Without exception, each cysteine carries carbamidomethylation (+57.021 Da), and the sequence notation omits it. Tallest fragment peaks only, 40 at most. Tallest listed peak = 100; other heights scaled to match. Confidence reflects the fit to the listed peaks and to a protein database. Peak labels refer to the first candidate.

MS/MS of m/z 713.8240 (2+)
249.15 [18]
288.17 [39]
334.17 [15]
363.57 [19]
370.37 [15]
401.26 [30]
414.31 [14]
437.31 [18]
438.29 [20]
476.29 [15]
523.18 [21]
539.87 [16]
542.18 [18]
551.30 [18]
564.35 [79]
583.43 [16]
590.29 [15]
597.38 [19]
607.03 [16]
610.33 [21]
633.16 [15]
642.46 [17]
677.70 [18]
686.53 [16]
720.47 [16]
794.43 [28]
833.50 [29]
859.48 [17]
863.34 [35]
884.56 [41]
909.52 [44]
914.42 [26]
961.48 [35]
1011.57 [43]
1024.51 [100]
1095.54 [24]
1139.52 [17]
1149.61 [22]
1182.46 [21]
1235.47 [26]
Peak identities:
| m/z | ion |
|---|---|
| 288.17 | y2 |
| 401.26 | y3 |
| 564.35 | y4 |
| 794.43 | y6 |
| 909.52 | y7 |
| 1024.51 | y8 |
| 1095.54 | y9 |
| 633.16 | b6 |
| 863.34 | b8 |
| 1139.52 | b10 |
ID: DDTADDTEYILR
Conf.: very strong
Alternatives: -
Cleavages seen: 7 of 11 | Protein match: D-aminoacyl-tRNA deacylase (CGC20_28535, A0A3S7XAZ2) | Protein's organism: Leishmania donovani | Order taken from the database: D1-T3, T7-E8, L11-R12

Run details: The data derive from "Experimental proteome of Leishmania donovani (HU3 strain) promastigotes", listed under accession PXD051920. Sample origin: Leishmania donovani. Conditions of this sample: strain: HU3; material: promastigote cells; time: mid-logarithmic growth phase; medium: RPMI with 10% fetal bovine serum and hemin. Proteolysis was carried out with trypsin. Measurements were performed with LTQ Orbitrap Velos as the instrument. Fragments were measured at unit resolution, so match them within 0.5 m/z.